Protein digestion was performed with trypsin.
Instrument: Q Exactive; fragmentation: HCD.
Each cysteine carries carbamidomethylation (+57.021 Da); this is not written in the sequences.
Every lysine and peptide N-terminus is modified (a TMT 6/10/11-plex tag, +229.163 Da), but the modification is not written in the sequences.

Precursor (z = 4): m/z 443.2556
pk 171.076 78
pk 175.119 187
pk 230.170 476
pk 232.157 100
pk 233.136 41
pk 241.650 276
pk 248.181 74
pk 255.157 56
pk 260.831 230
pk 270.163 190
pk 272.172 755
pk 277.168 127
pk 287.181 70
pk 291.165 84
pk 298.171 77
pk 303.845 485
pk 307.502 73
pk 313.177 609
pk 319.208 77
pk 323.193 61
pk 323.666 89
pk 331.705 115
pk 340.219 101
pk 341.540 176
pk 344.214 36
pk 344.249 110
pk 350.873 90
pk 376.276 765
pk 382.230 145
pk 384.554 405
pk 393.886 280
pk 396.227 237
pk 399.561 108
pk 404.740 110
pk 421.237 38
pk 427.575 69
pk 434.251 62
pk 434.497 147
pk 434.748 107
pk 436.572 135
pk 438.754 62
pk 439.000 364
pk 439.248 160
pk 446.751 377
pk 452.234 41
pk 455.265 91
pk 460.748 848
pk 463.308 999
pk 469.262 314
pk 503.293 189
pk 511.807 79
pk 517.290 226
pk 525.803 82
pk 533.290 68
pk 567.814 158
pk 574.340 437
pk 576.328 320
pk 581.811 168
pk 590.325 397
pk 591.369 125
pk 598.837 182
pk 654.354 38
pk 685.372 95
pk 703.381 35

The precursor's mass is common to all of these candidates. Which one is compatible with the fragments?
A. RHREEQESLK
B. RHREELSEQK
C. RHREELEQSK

C, sequence RHREELEQSK. In terms of matched b and y ions, the counts are 7 for A, 8 for B and 15 for C.

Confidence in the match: 99%
Ion assignments: 376.276 -> y1 | 463.308 -> y2 | 232.157 -> y2 2+ | 591.369 -> y3 | 340.219 -> b3 2+ | 404.740 -> b4 2+ | 270.163 -> b4 3+ | 469.262 -> b5 2+ | 313.177 -> b5 3+ | 525.803 -> b6 2+ | 350.873 -> b6 3+ | 590.325 -> b7 2+ | 393.886 -> b7 3+ | 654.354 -> b8 2+ | 436.572 -> b8 3+ | 574.340 -> y3-NH3 | 287.181 -> y3-H2O 2+ | 703.381 -> y4-NH3 | 331.705 -> b3-NH3 2+ | 396.227 -> b4-NH3 2+ | 460.748 -> b5-NH3 2+ | 517.290 -> b6-NH3 2+ | 581.811 -> b7-NH3 2+ | 438.754 -> prec-H2O 4+ | 439.000 -> prec-NH3 4+ | 230.170 -> cleaved tag | 439.248 -> prec-NH3 4+ M+1